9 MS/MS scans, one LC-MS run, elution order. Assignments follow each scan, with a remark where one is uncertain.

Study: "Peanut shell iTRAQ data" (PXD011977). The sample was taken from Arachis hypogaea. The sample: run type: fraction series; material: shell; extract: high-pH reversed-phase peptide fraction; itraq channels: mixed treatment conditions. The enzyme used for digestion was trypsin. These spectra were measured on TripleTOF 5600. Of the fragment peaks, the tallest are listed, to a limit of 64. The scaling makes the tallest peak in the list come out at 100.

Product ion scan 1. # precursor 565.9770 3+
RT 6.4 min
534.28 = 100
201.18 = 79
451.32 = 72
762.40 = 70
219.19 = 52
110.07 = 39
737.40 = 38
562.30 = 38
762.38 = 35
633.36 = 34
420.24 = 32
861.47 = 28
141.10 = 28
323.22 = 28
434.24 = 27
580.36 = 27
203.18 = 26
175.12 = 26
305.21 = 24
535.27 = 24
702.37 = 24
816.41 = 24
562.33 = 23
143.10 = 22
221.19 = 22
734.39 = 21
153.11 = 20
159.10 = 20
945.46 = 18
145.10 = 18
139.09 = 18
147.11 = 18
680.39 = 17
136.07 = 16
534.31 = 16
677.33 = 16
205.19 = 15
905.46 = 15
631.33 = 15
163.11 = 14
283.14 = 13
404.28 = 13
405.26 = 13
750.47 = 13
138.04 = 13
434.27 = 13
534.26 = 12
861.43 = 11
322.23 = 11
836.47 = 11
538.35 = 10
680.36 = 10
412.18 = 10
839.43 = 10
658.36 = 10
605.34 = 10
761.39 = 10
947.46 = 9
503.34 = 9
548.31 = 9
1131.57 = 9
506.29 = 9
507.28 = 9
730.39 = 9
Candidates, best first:
1) (+304.21)-DNPANEAVEK(+304.21) with an M+1 precursor (confidence 0.99)
Annotated peaks: {"534.28": "b2", "451.32": "y1", "420.24": "b1", "580.36": "y2", "305.21": "cleaved tag", "702.37": "b4", "816.41": "b5", "945.46": "b6", "631.33": "b3", "283.14": "internal-NPA", "750.47": "y4", "412.18": "internal-PANE", "506.29": "a2"}

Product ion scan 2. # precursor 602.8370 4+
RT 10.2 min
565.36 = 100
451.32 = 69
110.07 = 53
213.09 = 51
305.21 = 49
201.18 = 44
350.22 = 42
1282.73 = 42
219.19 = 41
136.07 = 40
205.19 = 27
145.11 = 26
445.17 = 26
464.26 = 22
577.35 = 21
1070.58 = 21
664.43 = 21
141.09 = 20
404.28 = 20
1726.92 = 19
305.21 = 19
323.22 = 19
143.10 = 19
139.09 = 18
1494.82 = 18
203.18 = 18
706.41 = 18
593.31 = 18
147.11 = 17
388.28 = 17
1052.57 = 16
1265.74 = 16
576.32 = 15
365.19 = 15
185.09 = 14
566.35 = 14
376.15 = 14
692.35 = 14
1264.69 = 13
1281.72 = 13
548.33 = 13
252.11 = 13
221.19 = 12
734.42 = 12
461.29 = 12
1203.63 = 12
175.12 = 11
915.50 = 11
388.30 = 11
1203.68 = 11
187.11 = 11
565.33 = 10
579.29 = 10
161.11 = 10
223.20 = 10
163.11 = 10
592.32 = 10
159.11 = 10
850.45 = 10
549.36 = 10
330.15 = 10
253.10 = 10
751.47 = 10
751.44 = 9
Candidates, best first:
1) LVHNIDASK(+304.21)PDYSVNK(+304.21) (confidence 0.99)
Annotated peaks: {"565.36": "y2", "451.32": "y1", "110.07": "imm(H)", "350.22": "b3", "1282.73": "b9", "136.07": "imm(Y)", "464.26": "b4", "577.35": "b5", "664.43": "y3", "1726.92": "b13-H2O", "1494.82": "b11", "706.41": "internal-DASK(+304.21)", "365.19": "internal-HNI", "376.15": "internal-PDY", "548.33": "y2-NH3", "850.45": "b8"}

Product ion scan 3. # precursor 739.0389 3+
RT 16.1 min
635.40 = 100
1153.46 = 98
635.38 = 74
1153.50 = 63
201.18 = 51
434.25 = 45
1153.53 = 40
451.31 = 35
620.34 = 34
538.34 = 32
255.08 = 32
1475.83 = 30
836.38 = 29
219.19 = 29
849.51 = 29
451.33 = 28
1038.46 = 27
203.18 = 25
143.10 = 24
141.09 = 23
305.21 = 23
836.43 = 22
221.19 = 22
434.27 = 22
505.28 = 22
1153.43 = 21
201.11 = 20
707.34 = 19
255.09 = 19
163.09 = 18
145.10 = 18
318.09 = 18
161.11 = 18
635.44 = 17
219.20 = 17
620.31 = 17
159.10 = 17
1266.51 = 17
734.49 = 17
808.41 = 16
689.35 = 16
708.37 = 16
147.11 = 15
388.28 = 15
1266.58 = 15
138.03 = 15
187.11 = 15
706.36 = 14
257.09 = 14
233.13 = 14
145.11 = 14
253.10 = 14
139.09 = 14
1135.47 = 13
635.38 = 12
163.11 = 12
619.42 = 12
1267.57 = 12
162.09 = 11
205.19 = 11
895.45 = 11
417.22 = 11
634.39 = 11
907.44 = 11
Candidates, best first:
1) (+304.21)-EADSESDDLVDVPSK(+304.21) with an M+1 precursor (confidence 0.99)
Annotated peaks: {"635.40": "y3", "1153.46": "b8", "434.25": "b1", "836.38": "b5", "849.51": "y5", "451.33": "y1", "1038.46": "b7", "305.21": "cleaved tag", "505.28": "b2", "318.09": "internal-SDD", "620.31": "b3", "734.49": "y4", "689.35": "b4-H2O", "1266.58": "b9", "1135.47": "b8-H2O"}

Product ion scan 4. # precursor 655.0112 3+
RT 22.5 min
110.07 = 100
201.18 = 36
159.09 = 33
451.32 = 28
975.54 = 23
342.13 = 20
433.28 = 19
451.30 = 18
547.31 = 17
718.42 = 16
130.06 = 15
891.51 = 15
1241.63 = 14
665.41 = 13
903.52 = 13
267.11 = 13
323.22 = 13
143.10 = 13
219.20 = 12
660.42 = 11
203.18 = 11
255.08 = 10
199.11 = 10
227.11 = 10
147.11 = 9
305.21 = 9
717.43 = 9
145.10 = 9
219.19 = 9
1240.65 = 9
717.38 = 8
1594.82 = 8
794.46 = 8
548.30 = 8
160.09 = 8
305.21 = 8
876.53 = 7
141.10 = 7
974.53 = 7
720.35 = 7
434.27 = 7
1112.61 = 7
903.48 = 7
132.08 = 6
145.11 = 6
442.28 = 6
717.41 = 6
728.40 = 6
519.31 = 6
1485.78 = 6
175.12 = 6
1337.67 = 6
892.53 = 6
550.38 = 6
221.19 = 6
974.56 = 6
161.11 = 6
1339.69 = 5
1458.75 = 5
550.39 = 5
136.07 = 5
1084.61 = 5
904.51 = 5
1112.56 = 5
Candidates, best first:
1) (+304.21)-HGATGWLVNTGWSGGR with an M+3 precursor (confidence 0.40)
Annotated peaks: {"110.07": "imm(H)", "159.09": "imm(W)", "160.09": "imm(W)+i", "720.35": "y7", "442.28": "b1", "728.40": "b5", "175.12": "y1"}

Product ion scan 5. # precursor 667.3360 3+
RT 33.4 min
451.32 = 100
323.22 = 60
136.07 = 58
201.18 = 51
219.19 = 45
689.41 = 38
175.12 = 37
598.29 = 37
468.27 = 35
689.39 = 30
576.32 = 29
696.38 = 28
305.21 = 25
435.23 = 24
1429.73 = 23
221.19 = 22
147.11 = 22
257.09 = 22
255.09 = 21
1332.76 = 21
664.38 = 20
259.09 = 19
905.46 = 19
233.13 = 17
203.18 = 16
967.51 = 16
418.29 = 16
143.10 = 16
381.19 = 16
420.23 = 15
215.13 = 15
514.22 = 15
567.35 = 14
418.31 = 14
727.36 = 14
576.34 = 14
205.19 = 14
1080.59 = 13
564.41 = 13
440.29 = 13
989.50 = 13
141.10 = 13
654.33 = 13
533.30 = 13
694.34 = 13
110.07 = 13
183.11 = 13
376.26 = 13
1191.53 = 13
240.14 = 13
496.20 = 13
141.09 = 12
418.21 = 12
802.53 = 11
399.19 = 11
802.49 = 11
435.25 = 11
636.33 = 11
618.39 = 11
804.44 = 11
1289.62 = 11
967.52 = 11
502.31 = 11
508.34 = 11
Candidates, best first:
1) (+304.21)-YVELN(+0.98)SDYIYPYR (confidence 0.90)
Annotated peaks: {"136.07": "imm(Y)", "175.12": "y1", "598.29": "y4", "468.27": "b1", "696.38": "b3", "435.23": "y3", "567.35": "b2", "440.29": "a1", "694.34": "y5-NH3", "1191.53": "y9", "418.21": "y3-NH3", "1289.62": "b8"}

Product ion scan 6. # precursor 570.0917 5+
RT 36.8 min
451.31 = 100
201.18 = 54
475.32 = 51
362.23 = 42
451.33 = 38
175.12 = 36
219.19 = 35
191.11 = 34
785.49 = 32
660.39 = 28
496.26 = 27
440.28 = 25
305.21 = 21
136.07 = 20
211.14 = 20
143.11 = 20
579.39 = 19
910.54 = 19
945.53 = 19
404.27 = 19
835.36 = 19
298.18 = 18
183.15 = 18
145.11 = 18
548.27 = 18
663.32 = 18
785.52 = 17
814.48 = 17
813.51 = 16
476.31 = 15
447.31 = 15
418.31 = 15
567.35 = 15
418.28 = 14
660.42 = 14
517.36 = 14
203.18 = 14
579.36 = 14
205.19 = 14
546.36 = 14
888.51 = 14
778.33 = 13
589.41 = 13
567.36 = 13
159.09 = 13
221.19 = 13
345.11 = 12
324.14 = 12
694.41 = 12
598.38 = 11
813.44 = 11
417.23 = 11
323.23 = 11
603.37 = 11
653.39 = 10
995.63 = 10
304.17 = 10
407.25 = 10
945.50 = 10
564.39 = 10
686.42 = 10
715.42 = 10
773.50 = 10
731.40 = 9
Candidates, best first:
1) (+304.21)-GLAGGLN(+0.98)GLNSSAMIDGGDFDGAK(+304.21) (confidence 0.90)
Annotated peaks: {"475.32": "b2", "362.23": "b1", "660.39": "b5", "945.53": "b8", "546.36": "b3", "888.51": "b7", "694.41": "y4", "603.37": "b4", "773.50": "b6"}

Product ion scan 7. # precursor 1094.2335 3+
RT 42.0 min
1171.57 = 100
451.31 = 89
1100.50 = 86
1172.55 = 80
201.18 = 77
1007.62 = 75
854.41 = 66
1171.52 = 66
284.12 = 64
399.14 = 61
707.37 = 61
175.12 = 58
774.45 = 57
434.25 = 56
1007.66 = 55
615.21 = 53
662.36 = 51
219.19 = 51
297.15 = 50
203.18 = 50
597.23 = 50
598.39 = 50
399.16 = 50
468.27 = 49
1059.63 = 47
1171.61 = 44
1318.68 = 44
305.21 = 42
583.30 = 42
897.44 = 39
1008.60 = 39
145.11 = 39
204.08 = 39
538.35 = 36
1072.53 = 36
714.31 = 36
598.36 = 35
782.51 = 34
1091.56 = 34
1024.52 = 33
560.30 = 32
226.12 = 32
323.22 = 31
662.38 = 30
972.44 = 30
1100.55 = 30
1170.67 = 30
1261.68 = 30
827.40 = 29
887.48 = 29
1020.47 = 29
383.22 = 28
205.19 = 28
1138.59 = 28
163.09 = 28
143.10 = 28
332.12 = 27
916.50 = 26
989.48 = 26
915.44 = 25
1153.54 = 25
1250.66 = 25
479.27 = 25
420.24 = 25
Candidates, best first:
1) (+304.21)-YDGSSTGQAPGEDSEVILYPQAIFK(+304.21) (confidence 0.90)
Annotated peaks: {"1171.57": "b9", "451.31": "y1", "1100.50": "b8", "1007.62": "y6", "284.12": "internal-PGE", "297.15": "internal-QAP", "598.39": "y2", "468.27": "b1", "305.21": "cleaved tag", "583.30": "b2", "897.44": "b6-H2O", "782.51": "y4", "226.12": "internal-APG", "972.44": "b7", "1170.67": "y7", "915.44": "b6", "1153.54": "b9-H2O"}

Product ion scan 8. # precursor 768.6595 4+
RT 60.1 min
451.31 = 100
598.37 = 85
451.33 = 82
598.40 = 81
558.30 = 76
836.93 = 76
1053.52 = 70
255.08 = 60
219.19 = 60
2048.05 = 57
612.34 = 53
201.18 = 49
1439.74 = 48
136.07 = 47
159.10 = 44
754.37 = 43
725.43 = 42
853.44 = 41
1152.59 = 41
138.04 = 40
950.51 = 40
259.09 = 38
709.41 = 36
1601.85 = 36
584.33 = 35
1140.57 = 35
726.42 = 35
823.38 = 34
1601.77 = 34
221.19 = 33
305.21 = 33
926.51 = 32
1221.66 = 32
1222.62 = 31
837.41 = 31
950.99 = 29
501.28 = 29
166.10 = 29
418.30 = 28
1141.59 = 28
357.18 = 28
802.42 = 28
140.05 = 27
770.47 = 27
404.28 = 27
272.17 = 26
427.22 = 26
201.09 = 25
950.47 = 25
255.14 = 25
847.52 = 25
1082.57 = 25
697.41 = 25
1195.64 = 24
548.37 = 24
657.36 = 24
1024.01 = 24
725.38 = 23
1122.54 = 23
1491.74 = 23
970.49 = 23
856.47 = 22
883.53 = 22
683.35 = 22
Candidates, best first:
1) (+304.21)-SGYIMNTSIAGLENADVFLLVGTQPR with an M+1 precursor (confidence 0.85)
2) (+304.21)-SGYIMNTSIAGLEN(+0.98)ADVFLLVGTQPR (confidence 0.05)
Either deamidation, or the instrument picked a heavier isotope.
Annotated peaks (first sequence): {"558.30": "y5", "584.33": "a3", "1140.57": "b8-H2O", "305.21": "cleaved tag", "501.28": "y4", "272.17": "y2", "255.14": "y2-NH3", "657.36": "y6", "970.49": "b6", "883.53": "y8"}

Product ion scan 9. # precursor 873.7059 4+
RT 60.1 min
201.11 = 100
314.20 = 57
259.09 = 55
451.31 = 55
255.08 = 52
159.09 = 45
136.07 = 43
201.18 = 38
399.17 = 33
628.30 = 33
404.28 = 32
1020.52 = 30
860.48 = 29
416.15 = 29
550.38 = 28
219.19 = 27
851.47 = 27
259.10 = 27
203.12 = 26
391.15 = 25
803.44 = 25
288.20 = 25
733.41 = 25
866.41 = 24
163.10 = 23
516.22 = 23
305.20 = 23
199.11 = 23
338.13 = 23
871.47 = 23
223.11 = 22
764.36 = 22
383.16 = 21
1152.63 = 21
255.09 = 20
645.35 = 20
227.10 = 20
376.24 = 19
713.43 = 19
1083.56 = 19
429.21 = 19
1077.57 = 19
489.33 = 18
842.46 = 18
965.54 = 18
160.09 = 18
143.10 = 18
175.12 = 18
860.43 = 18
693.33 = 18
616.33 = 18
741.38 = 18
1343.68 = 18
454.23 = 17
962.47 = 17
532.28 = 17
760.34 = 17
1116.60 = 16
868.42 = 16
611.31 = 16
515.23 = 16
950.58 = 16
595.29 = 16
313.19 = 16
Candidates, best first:
1) (+304.21)-ALFTGGVVSSSYAEEVLWETVTGASGSVVQR with an M+1 precursor (confidence 0.35)
Annotated peaks: {"159.09": "imm(W)", "860.48": "y9", "803.44": "y8", "489.33": "b2", "175.12": "y1"}